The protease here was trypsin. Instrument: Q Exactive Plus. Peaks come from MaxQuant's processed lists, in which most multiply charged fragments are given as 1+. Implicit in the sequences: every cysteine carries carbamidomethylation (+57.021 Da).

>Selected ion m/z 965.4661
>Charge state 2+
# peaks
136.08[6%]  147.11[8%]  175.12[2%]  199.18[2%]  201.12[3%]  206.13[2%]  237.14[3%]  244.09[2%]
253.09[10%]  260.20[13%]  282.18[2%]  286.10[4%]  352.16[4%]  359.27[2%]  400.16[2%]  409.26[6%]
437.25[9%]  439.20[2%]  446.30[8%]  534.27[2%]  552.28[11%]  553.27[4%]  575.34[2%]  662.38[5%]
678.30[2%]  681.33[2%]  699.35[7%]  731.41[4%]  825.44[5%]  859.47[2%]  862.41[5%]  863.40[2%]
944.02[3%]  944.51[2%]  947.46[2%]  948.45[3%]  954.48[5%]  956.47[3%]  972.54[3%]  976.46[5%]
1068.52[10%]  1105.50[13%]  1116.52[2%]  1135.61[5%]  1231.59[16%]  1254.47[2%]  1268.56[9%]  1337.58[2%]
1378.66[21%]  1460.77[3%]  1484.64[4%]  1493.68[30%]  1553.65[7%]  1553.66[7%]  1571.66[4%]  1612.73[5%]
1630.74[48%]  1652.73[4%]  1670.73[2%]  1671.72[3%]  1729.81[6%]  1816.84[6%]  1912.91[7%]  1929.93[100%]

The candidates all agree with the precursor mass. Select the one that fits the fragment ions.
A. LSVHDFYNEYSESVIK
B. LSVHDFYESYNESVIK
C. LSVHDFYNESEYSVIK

A. The b and y ions that match come to 27 for A, 21 for B and 24 for C.

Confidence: very high
Assigned peaks: y1 (147.11), y2 (260.20), y3 (359.27), y4 (446.30), y5 (575.34), y6 (662.38), y7 (825.44), y8 (954.48), y9 (1068.52), y10 (1231.59), y11 (1378.66), y12 (1493.68), y13 (1630.74), y14 (1729.81), y15 (1816.84), b2 (201.12), b4 (437.25), b5 (552.28), b6 (699.35), b7 (862.41), b8 (976.46), b9 (1105.50), b10 (1268.56), b11^2 (678.30), b12 (1484.64), b13 (1571.66), b14 (1670.73), y13-H2O (1612.73), b3-H2O (282.18), b5-H2O (534.27), b6-H2O (681.33), b11-H2O (1337.58), b13-H2O (1553.65), b14-H2O (1652.73), a4 (409.26), a8 (948.45), prec-H2O^2 (956.47), prec (1929.93), internal VH (237.14), internal NE (244.09), internal HD (253.09), internal VHD (352.16), internal HDF (400.16), internal SVHD (439.20), imm. Y (136.08), b7 M+1 (863.40), b14 M+1 (1671.72)